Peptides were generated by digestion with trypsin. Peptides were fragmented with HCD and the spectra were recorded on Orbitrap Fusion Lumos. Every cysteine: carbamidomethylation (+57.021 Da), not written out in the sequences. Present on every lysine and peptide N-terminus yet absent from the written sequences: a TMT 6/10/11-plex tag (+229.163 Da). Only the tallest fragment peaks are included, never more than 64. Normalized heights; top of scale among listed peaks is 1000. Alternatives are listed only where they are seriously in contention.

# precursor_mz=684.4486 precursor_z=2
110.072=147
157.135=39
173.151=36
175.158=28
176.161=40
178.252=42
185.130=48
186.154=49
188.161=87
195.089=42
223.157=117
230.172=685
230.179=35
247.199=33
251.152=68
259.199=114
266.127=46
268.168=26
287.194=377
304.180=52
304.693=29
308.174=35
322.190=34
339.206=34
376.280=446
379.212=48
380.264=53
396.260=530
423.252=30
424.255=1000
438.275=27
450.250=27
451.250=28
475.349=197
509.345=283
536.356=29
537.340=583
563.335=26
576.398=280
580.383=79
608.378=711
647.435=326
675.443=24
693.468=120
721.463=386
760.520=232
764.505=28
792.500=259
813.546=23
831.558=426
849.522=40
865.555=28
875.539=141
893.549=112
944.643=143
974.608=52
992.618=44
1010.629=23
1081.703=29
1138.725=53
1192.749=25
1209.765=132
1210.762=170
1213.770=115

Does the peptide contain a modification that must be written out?
No, there is none to report.

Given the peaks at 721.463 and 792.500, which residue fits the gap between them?
The residue matching the gap of 71.037 is alanine (A), residue mass 71.037.

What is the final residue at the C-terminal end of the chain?
Lysine (K)

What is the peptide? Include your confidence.
GHIALATVK
Certainty: confident
Alternative assignments: none

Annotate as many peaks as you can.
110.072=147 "immonium H"
157.135=39 "internal IA-CO"
173.151=36 "unassigned"
175.158=28 "unassigned"
176.161=40 "unassigned"
178.252=42 "unassigned"
185.130=48 "internal IA"
186.154=49 "unassigned"
188.161=87 "unassigned"
195.089=42 "unassigned"
223.157=117 "internal HI-CO"
230.172=685 "intact tag"
230.179=35 "unassigned"
247.199=33 "unassigned"
251.152=68 "internal HI"
259.199=114 "a1"
266.127=46 "unassigned"
268.168=26 "unassigned"
287.194=377 "b1"
304.180=52 "unassigned"
304.693=29 "b4^2+"
308.174=35 "unassigned"
322.190=34 "internal HIA"
339.206=34 "unassigned"
376.280=446 "y1"
379.212=48 "unassigned"
380.264=53 "unassigned"
396.260=530 "a2"
423.252=30 "unassigned"
424.255=1000 "b2"
438.275=27 "b7-H2O^2+"
450.250=27 "unassigned"
451.250=28 "unassigned"
475.349=197 "y2"
509.345=283 "a3"
536.356=29 "unassigned"
537.340=583 "b3"
563.335=26 "unassigned"
576.398=280 "y3"
580.383=79 "a4"
608.378=711 "b4"
647.435=326 "y4"
675.443=24 "p-H2O^2+"
693.468=120 "a5"
721.463=386 "b5"
760.520=232 "y5"
764.505=28 "a6"
792.500=259 "b6"
813.546=23 "y6-H2O"
831.558=426 "y6"
849.522=40 "unassigned"
865.555=28 "a7"
875.539=141 "b7-H2O"
893.549=112 "b7"
944.643=143 "y7"
974.608=52 "b8-H2O"
992.618=44 "b8"
1010.629=23 "unassigned"
1081.703=29 "y8"
1138.725=53 "unassigned"
1192.749=25 "unassigned"
1209.765=132 "unassigned"
1210.762=170 "unassigned"
1213.770=115 "unassigned"

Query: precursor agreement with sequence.
The deviation from the calculated m/z of 684.4424 is +9.1 ppm.